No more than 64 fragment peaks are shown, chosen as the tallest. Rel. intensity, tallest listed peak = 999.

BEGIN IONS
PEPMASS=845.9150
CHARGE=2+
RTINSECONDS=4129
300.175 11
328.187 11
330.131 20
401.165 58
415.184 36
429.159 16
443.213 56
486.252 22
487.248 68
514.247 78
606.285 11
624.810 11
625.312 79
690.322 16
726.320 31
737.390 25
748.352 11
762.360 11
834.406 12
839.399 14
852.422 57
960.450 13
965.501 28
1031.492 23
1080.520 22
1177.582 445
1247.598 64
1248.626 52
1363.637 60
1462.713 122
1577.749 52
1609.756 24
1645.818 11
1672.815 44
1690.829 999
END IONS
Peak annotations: [(328.19, "b3"), (401.17, "int DVDA"), (443.21, "b4"), (486.25, "a5"), (487.25, "y5"), (514.25, "b5"), (624.81, "y12++"), (726.32, "b7"), (737.39, "y7"), (834.41, "y8-H2O"), (839.40, "b8"), (852.42, "y8"), (965.50, "y9"), (1080.52, "y10"), (1177.58, "y11"), (1248.63, "y12"), (1363.64, "y13"), (1462.71, "y14"), (1577.75, "y15"), (1690.83, "precursor")]
Peptide call: IDVDAPDIDIHGPDAK
Conf.: confident
Alternatives: none
Modified residues: none | Precursor mass error: -3.3 ppm | Intensity explained: 85% | Bonds covered: 10 of 15 | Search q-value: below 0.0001 | Observed mass: 1689.815 Da | Residues whose order the peaks leave open: I10-H11, G12-K16

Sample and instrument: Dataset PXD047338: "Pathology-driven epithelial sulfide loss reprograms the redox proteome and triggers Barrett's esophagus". Sample: Homo sapiens. Conditions of this sample: material: esophageal biopsy. The protein sample was treated with trypsin for digestion. The experiment used timsTOF Pro 2 as its mass spectrometer.